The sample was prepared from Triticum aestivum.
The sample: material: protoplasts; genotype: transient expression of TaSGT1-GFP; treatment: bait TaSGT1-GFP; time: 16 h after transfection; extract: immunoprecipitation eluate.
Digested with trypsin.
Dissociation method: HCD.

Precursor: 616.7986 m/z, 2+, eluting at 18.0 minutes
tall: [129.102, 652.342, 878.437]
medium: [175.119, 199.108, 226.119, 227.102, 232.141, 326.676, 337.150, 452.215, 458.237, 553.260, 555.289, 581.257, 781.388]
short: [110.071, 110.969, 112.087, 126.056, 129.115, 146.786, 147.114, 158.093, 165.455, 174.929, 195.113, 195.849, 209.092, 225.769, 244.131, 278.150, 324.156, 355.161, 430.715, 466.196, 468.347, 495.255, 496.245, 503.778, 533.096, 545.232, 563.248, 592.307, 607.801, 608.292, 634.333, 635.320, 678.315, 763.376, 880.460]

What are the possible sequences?
(pyro)-QDKPEPPPEGR [almost certain, 99%]

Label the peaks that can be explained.
175.12  y1
232.14  y2
458.24  y4
555.29  y5
278.15  y5 2+
652.34  y6
326.68  y6 2+
781.39  y7
878.44  y8
355.16  b3
452.22  b4
581.26  b5
678.32  b6
158.09  y1-NH3
634.33  y6-H2O
635.32  y6-NH3
763.38  y7-H2O
430.72  y8-H2O 2+
495.26  y9-NH3 2+
337.15  b3-H2O
563.25  b5-H2O
553.26  a5
607.80  precursor-H2O 2+
608.29  precursor-NH3 2+
195.11  int(PP)
199.11  int(PE-CO)
209.09  int(PE-H2O)
227.10  int(PE)
244.13  int(DK)
324.16  int(PEP)
112.09  imm(R-NH3)
129.12  imm(R)

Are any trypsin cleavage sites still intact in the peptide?
None were missed.

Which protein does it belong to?
L-ascorbate peroxidase (A0A3B6AR02), residues 273 to 283 (other genes whose proteins hold it: 3).